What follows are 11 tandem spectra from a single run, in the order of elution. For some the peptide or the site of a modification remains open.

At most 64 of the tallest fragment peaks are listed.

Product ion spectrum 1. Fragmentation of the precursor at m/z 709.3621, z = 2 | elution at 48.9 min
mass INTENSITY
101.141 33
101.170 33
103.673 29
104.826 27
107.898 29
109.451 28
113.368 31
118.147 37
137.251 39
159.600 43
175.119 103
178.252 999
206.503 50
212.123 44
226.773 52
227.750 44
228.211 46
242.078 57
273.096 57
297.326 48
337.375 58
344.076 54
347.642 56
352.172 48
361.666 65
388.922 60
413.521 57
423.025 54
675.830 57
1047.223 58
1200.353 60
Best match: no peptide assigned

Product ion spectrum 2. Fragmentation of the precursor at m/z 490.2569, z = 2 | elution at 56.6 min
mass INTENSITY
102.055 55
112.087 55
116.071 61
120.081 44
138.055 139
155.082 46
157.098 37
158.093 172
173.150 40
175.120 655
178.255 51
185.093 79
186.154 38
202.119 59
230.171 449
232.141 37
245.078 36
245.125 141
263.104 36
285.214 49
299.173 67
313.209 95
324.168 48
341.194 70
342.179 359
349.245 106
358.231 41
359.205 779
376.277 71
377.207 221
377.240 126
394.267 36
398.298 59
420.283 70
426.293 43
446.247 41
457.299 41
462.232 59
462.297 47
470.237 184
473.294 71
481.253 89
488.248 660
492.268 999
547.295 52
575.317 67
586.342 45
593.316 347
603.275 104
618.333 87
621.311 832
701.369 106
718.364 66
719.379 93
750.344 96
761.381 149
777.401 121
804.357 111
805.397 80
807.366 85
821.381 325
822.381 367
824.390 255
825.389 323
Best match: not identified

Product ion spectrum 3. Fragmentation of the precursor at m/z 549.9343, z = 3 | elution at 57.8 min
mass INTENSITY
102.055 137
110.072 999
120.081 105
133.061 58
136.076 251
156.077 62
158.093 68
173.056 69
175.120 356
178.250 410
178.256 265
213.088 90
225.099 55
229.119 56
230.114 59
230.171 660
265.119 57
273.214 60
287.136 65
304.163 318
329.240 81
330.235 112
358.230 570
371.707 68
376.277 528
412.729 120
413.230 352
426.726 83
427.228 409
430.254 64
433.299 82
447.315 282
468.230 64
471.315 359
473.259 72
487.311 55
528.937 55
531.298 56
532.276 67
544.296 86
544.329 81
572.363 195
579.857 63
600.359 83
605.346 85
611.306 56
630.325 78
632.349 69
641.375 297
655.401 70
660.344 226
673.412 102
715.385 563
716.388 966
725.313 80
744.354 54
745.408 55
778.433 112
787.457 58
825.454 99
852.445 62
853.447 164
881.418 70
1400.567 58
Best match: unassigned

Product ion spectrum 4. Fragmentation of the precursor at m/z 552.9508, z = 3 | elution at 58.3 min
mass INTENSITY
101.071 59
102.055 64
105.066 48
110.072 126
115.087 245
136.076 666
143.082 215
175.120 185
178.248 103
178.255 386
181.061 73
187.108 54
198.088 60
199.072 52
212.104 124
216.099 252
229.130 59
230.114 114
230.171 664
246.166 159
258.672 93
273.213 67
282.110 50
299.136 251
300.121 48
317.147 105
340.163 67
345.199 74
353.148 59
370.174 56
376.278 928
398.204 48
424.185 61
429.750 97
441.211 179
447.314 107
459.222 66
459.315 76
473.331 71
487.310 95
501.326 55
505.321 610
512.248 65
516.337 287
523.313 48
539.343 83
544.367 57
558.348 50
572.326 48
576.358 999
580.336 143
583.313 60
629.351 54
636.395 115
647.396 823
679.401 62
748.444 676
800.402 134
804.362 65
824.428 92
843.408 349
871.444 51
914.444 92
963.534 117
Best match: (tmt)-DM(ox)ASM(ox)AAAAAEK(tmt) [toss-up, 55%]
What each peak is:
576.358: y3
376.278: y1
647.396: y4
230.171: whole tag
505.321: y2
487.310: y2-H2O
345.199: b1
102.055: immonium E
583.313: y10^2
558.348: y3-H2O

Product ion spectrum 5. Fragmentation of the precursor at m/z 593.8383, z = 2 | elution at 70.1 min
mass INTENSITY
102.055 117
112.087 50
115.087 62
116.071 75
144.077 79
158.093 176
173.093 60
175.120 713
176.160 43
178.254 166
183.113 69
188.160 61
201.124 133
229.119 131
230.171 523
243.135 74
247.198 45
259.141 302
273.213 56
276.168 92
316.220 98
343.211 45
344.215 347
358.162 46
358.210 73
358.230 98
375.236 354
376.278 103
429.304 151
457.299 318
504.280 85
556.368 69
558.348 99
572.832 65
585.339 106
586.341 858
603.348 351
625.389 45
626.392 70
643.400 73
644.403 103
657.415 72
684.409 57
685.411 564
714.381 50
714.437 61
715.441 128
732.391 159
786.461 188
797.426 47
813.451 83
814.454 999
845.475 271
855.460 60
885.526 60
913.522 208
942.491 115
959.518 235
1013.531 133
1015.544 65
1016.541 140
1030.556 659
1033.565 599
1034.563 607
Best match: no confident match

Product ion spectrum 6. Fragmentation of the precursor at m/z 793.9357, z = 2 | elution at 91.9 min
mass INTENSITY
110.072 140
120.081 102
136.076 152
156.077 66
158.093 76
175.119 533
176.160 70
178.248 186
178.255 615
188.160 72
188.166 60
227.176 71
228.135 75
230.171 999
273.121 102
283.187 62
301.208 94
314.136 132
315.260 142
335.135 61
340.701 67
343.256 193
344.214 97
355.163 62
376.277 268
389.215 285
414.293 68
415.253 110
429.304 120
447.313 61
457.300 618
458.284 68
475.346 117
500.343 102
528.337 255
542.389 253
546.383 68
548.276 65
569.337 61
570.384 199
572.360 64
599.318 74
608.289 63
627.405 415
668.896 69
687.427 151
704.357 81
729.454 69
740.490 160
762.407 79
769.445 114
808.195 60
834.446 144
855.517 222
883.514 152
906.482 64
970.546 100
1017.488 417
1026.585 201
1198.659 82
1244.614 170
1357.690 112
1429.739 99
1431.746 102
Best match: (tmt)-LNIPSEISDVDR [likely, 80%]
What each peak is:
230.171: whole tag
457.300: b2
175.119: y1
1017.488: y9
389.215: y3
542.389: a3
855.517: a6
570.384: b3
343.256: b1
1244.614: y11
883.514: b6
315.260: a1
314.136: int(PSE)
429.304: a2
273.121: y2-NH3
1198.659: b9
704.357: y6
158.093: y1-NH3

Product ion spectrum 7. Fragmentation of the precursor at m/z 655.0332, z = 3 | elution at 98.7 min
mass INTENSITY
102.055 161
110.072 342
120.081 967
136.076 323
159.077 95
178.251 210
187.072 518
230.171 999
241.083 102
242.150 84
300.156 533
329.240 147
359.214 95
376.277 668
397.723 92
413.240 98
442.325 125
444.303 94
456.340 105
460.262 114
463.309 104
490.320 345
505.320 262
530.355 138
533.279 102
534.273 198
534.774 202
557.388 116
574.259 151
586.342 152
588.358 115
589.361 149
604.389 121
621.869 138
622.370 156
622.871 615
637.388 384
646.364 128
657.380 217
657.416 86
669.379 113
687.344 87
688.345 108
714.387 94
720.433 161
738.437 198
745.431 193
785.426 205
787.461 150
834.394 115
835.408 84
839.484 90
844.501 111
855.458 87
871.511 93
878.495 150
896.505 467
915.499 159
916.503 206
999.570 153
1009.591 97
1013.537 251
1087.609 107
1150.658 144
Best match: (tmt)-ETPVELDFAQVEK(tmt) [very likely, 85%]
Precursor mass error: +3.2 ppm
Share of listed intensity explained: 29%
Backbone bonds with an ion: 7 of 12
From protein: Transcription termination/antitermination protein NusG (nusG, B8G1U9)
Position in protein: 161-173
Order not fixed by the main ion series: P3-E5, L6-D7, F8-Q10
What each peak is:
230.171: whole tag
120.081: immonium F
376.277: y1
505.320: y2
1013.537: b7
785.426: b5
102.055: immonium E
604.389: y3
460.262: b2
359.214: b1

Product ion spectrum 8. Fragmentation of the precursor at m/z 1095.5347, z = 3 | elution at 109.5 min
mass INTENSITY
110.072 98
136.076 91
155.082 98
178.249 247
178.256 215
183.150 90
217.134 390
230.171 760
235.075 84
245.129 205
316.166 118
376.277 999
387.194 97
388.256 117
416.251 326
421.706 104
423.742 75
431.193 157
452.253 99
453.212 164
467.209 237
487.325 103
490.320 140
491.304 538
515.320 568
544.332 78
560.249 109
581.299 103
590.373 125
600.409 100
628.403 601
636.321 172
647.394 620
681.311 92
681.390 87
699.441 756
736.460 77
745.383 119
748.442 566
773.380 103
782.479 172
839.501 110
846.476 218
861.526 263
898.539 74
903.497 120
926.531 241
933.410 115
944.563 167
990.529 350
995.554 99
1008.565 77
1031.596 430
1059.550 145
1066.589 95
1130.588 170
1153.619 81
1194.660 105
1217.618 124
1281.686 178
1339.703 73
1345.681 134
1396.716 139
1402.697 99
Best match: none found

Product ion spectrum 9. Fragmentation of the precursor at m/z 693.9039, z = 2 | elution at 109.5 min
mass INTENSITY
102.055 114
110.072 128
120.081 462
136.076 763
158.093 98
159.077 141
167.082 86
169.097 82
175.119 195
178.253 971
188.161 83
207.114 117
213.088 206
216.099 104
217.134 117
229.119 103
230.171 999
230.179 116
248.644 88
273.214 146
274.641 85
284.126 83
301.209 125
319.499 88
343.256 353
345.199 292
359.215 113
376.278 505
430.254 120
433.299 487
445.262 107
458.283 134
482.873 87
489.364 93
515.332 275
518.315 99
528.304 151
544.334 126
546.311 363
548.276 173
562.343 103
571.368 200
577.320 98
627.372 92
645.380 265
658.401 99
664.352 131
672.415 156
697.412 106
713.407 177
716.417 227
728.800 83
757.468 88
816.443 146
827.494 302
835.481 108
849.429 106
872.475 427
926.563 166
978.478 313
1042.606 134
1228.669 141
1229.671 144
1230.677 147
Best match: (tmt)-DILWDINLR [toss-up, 55%]
What each peak is:
230.171: whole tag
872.475: b5
345.199: b1
515.332: y4
571.368: b3
175.119: y1
816.443: y6
458.283: b2
1042.606: y8
158.093: y1-NH3

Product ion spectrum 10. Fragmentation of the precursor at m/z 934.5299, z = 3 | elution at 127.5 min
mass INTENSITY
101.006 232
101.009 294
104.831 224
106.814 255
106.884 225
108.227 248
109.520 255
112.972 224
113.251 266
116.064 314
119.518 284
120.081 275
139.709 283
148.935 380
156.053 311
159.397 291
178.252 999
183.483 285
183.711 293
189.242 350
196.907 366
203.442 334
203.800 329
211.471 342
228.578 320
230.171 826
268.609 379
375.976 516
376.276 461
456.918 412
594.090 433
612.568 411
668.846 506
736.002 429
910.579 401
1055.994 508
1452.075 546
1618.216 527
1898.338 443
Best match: none found

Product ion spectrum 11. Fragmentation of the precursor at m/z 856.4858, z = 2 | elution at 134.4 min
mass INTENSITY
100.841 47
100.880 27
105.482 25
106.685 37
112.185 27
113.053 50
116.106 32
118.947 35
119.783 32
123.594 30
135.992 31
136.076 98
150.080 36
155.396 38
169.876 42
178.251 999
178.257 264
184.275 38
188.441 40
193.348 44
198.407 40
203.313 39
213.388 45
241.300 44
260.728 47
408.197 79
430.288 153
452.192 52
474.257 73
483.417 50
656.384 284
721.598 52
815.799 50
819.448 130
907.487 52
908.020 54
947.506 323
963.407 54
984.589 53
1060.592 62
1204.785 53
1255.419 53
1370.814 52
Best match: (tmt)-SIPEYQLIM(ox)FLI [likely, 65%]
What each peak is:
947.506: b6
656.384: b4
430.288: b2
819.448: b5
136.076: immonium Y
408.197: int(IM(ox)F)
1060.592: b7

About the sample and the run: The sample was taken from Desulfitobacterium hafniense DCB-2. Sample conditions: strain: DCB-2; material: cells; extract: OFF-Gel peptide fraction; fraction: 01. Digestion protease: trypsin. MS instrument: Orbitrap Fusion Lumos | fragmentation: HCD.